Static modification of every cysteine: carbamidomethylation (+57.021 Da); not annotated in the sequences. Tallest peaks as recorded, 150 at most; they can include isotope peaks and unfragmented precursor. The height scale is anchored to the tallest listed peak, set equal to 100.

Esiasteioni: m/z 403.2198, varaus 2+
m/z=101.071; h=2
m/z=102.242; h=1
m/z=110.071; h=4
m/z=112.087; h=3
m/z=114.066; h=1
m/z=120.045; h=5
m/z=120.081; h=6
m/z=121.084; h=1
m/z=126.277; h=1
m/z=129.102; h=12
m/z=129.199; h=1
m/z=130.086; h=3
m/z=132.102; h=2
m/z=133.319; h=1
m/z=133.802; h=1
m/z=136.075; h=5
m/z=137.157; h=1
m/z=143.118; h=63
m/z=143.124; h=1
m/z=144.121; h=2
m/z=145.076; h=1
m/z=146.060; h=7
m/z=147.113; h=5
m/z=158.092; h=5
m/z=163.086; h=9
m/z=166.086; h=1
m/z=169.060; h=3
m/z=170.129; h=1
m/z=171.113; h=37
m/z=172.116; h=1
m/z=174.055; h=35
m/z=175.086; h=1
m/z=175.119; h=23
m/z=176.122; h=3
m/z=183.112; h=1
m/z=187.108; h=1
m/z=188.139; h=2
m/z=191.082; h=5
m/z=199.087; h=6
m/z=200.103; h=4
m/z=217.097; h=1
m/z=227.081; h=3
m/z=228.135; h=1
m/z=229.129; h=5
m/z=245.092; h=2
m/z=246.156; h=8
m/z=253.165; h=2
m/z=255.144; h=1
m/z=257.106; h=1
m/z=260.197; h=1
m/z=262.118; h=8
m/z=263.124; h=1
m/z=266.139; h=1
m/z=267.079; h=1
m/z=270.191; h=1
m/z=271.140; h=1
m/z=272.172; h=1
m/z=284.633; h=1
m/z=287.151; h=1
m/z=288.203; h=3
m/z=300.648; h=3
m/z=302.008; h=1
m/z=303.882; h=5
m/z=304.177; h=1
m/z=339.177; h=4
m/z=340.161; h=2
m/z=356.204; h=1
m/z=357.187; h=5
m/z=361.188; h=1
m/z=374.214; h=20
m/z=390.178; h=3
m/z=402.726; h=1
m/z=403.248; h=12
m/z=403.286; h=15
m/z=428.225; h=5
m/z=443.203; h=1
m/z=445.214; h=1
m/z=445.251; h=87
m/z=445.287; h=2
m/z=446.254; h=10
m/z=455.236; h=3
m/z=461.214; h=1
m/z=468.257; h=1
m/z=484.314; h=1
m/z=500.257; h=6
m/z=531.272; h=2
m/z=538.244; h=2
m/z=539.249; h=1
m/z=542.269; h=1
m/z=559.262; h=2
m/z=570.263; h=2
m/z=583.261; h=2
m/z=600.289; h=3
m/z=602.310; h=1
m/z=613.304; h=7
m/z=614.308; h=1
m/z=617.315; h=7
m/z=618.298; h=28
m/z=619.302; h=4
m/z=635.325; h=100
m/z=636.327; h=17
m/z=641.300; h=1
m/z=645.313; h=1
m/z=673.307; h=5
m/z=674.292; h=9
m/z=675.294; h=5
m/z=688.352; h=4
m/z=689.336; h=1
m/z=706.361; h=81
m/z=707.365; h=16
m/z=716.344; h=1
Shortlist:
1. VAW[Trp->Kynurenin]AQAR [highly likely]
Theoretical neutral mass: 804.4242 Da
Explained intensity: 69%
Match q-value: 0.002
Peak annotations:
imm. Q: 101.071
imm. R-NH3: 112.087
a2: 143.118
a2 M+1: 144.121
y1-NH3: 158.092
b2: 171.113
b2 M+1: 172.116
y1: 175.119
y1 M+1: 176.122
internal AQ: 200.103
y2-NH3: 229.129
y2: 246.156
internal AW[Trp->Kynurenin]: 262.118
internal AW[Trp->Kynurenin] M+1: 263.124
internal AQA: 271.140
y3-H2O: 356.204
y3-NH3: 357.187
b3: 361.188
y3: 374.214
internal W[Trp->Kynurenin]AQ: 390.178
y4-NH3: 428.225
y4: 445.251
y4 M+1: 446.254
internal AW[Trp->Kynurenin]AQ: 461.214
b5-H2O: 542.269
b6-H2O: 613.304
b6-H2O M+1: 614.308
y5-NH3: 618.298
y5-NH3 M+1: 619.302
y5: 635.325
y5 M+1: 636.327
y6-NH3: 689.336
y6: 706.361
y6 M+1: 707.365

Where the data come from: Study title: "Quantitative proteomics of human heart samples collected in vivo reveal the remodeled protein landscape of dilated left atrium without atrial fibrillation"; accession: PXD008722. Material from Homo sapiens was analysed. Experimental condition: material: right atrium biopsy; clinical group: mitral valve regurgitation; fraction: 1. Cleaved with trypsin. Mass spectrometer Q Exactive, fragmentation HCD.